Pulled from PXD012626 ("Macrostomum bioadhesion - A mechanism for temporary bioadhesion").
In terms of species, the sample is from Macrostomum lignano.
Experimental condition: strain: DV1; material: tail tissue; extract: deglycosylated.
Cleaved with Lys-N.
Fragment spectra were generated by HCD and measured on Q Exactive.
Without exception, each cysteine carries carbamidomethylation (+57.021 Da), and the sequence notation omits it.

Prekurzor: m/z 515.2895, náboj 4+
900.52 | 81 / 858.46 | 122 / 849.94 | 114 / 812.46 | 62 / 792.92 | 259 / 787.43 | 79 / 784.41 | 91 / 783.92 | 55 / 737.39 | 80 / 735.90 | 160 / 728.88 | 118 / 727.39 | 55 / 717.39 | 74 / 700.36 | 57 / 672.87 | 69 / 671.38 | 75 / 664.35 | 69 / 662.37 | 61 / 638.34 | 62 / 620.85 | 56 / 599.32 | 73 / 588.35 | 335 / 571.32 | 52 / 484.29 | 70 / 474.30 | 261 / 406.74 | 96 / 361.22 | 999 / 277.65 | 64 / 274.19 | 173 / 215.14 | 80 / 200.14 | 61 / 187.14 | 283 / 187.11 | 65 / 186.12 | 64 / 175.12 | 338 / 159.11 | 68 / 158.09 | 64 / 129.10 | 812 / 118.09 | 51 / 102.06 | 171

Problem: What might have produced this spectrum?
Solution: KTLGGKEIRQETENISVR (99%)

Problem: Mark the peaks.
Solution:
mz,ion
102.06,immonium E
158.09,y1-NH3
159.11,int(SV-CO)
175.12,y1
186.12,int(GK)
187.11,int(SV)
187.14,int(TL-CO)
215.14,int(TL)
274.19,y2
361.22,y3
474.30,y4
571.32,y5-NH3
588.35,y5
620.85,b11^2
662.37,b12-H2O^2
664.35,y11-NH3^2
671.38,b12^2
672.87,y11^2
700.36,y6-NH3
717.39,y6
727.39,b13-NH3^2
728.88,y12-NH3^2
735.90,b13^2
737.39,y12^2
783.92,b14-H2O^2
784.41,b14-NH3^2
792.92,b14^2
849.94,y15-NH3^2
858.46,y15^2

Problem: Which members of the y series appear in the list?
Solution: y1, y2, y3, y4, y5, y6, y11, y12 and y15.